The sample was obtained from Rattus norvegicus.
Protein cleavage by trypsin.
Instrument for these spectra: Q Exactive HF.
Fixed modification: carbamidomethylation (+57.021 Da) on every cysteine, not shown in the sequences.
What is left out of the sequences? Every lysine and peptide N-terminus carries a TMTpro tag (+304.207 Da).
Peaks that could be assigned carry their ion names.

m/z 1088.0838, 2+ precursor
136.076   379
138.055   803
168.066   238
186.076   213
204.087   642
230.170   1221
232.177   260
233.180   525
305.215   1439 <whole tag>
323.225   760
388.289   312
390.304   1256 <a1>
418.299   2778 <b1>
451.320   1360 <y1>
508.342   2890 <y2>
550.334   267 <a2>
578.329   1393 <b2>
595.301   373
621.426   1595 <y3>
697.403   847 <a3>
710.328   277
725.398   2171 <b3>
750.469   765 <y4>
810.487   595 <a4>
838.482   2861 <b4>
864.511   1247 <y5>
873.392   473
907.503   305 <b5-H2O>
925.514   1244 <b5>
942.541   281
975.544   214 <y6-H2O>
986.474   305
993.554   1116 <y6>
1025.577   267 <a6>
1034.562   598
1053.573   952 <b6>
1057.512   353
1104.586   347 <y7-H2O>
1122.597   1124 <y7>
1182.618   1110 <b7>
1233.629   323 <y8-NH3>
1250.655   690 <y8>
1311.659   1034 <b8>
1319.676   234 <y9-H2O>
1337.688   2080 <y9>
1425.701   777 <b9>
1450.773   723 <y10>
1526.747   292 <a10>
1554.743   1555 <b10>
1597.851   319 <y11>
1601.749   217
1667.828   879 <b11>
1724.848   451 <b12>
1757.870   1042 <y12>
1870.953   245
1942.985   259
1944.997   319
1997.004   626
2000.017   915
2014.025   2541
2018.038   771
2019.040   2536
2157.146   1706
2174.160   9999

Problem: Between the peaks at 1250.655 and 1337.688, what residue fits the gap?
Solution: The match is serine (S): gap 87.033, residue mass 87.032.

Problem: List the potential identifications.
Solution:
#1 ICFLSQEENELGK (99%)

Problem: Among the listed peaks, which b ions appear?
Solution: b1, b2, b3, b4, b5, b6, b7, b8, b9, b10, b11 and b12.

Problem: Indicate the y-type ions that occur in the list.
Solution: y1, y2, y3, y4, y5, y6, y7, y8, y9, y10, y11 and y12.

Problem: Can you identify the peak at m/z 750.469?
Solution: The m/z 750.469 peak is y4, meaning the last 4 residues (ELGK), charge 1+.